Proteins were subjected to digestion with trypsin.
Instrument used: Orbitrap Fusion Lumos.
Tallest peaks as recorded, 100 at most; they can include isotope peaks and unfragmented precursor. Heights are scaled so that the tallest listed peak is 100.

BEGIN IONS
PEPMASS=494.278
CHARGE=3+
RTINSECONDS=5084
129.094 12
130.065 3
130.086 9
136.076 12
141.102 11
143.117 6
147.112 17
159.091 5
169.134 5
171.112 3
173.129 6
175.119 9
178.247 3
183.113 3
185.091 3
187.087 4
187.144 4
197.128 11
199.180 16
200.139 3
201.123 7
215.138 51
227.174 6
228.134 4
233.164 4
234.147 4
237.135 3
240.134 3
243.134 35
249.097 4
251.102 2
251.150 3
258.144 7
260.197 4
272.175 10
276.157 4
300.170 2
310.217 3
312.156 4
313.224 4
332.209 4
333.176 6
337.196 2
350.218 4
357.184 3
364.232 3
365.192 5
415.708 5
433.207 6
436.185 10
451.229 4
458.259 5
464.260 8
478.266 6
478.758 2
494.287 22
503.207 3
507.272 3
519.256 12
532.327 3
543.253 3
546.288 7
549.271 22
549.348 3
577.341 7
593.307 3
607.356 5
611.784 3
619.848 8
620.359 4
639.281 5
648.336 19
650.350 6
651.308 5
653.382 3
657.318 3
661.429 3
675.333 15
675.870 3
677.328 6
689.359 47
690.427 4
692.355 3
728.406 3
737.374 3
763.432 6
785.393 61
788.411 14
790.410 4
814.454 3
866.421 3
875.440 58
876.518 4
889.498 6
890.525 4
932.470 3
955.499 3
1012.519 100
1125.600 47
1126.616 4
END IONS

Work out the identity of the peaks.
147.112 (y1), 276.157 (y2), 436.185 (y3), 549.271 (y4), 648.336 (y5), 785.393 (y6), 955.499 (y8), 1012.519 (y9), 1125.600 (y10), 619.848 (y11++), 243.134 (b2), 130.086 (y1-NH3), 258.144 (y2-H2O), 130.065 (y2-NH3++), 215.138 (a2), 143.117 (internal LG-CO), 171.112 (internal LG), 199.180 (internal LL-CO), 227.174 (internal LL), 228.134 (internal LGG), 237.135 (internal HV), 251.150 (internal IH), 350.218 (internal IHV), 365.192 (internal GGIH)

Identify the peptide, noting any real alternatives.
LELLGGIHVLC(cam)EK
Assignment confidence: 0.99

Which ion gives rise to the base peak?
The signal at m/z 1012.519 corresponds to y9, namely the last 9 residues (GGIHVLCEK), charge 1+.

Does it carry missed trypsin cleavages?
No site was missed.

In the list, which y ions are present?
y1, y2, y3, y4, y5, y6, y8, y9, y10 and y11.